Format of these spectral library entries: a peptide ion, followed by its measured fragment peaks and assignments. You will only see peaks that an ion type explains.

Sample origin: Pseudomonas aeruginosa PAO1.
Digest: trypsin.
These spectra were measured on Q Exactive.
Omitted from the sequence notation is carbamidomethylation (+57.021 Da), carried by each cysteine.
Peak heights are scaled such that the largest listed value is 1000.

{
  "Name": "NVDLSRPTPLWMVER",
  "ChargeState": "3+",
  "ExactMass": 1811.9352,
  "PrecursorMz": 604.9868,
  "mz": [159.091, 175.118, 183.112, 183.149, 186.123, 201.123, 211.144, 214.118, 329.145, 403.229, 472.250, 534.268, 598.986, 686.361, 720.348, 742.905, 782.419, 791.904, 800.418, 833.434, 849.952, 850.455, 883.455, 930.484, 1093.598, 1110.583],
  "intensity": [81, 164, 34, 15, 661, 38, 15, 133, 33, 73, 50, 109, 36, 105, 150, 254, 43, 51, 1000, 31, 42, 53, 28, 48, 30, 17],
  "annotation": ["W immonium", "y_1", "int. LS-H2O", "int. PL-CO", "a_2", "int. LS", "int. PL", "b_2", "b_3", "y_3", "int. DLSR", "y_4", "precursor-H2O 3+", "y_11 2+", "y_5", "y_12 2+", "b_7", "y_13-NH3 2+", "y_13 2+", "y_6", "y_14 2+", "y_14 2+ M+1", "b_8", "y_7", "b_10", "y_9-H2O"]
}
How sure: very strong

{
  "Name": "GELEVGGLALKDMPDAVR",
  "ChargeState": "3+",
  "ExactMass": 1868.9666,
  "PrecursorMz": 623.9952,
  "mz": [159.076, 175.119, 187.071, 299.170, 300.155, 345.224, 557.303, 671.861, 672.359, 688.345, 721.396, 785.914, 803.365, 842.461, 931.466, 1044.559, 1115.587],
  "intensity": [381, 411, 596, 105, 324, 378, 495, 595, 631, 505, 1000, 519, 544, 430, 412, 236, 248],
  "annotation": ["a_2", "y_1", "b_2", "int. GGLA", "b_3", "y_3", "y_5", "y_13 2+", "y_13 2+ M+1", "y_6", "y_14 2+", "y_15 2+", "y_7", "y_16 2+", "y_8", "y_9", "y_10"]
}
How sure: very strong

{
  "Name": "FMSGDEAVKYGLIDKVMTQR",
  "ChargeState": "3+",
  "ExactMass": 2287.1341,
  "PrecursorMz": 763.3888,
  "mz": [171.112, 175.118, 244.130, 245.077, 251.120, 279.117, 366.147, 439.229, 535.267, 634.335, 670.681, 726.409, 775.938, 811.450, 818.897, 875.968, 877.458, 933.484, 962.001, 990.534, 997.019, 1005.519, 1071.044, 1160.646, 1323.711, 1451.799],
  "intensity": [99, 184, 37, 35, 685, 172, 35, 34, 157, 178, 48, 160, 43, 111, 55, 43, 239, 99, 168, 102, 48, 1000, 117, 186, 240, 112],
  "annotation": ["int. AV", "y_1", "int. DK", "int. DE", "a_2", "b_2", "b_3", "y_7 2+", "y_4", "y_5", "y_18 3+", "y_12 2+", "y_13 2+", "y_14 2+", "b_15-H2O 2+", "y_15 2+", "y_7", "y_16 2+", "y_17 2+", "y_8", "y_18-NH3 2+", "y_18 2+", "y_19 2+", "y_10", "y_11", "y_12"]
}
How sure: very strong

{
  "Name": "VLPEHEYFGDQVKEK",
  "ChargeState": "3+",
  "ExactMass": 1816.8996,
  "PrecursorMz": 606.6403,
  "mz": [129.102, 130.086, 136.076, 147.113, 185.165, 199.108, 213.160, 227.102, 249.100, 258.144, 267.109, 276.155, 307.681, 364.161, 386.239, 404.249, 493.205, 503.319, 535.923, 573.618, 614.353, 631.375, 656.264, 690.333, 745.849, 754.856, 794.375, 794.876, 803.383, 859.925, 950.492, 1113.557, 1242.590, 1379.665],
  "intensity": [201, 37, 55, 59, 1000, 60, 242, 69, 65, 90, 111, 94, 39, 127, 35, 128, 135, 84, 259, 42, 52, 105, 136, 396, 21, 59, 66, 79, 763, 35, 167, 201, 134, 46],
  "annotation": ["y_1-H2O", "y_1-NH3", "Y immonium", "y_1", "a_2", "int. PE-CO", "b_2", "int. PE", "int. EH-H2O", "y_2-H2O", "int. EH", "y_2", "y_5-NH3 2+", "int. PEH", "y_3-H2O", "y_3", "int. PEHE", "y_4", "y_13 3+", "y_14 3+", "y_5-NH3", "y_5", "int. PEHEY", "y_11 2+", "y_12-H2O 2+", "y_12 2+", "y_13-H2O 2+", "y_13-NH3 2+", "y_13 2+", "y_14 2+", "y_8", "y_9", "y_10", "y_11"]
}
How sure: very strong

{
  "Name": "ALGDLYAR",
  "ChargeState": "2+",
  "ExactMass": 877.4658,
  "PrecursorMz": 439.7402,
  "mz": [86.097, 136.076, 143.117, 157.133, 171.112, 175.119, 185.128, 246.155, 286.141, 409.219, 430.734, 522.302, 637.333, 694.351],
  "intensity": [1000, 100, 63, 836, 39, 124, 209, 37, 47, 99, 51, 177, 56, 428],
  "annotation": ["L/I immonium", "Y immonium", "int. LG-CO", "a_2", "int. LG", "y_1", "b_2", "y_2", "int. LGD", "y_3", "precursor-H2O 2+", "y_4", "y_5", "y_6"]
}
How sure: very strong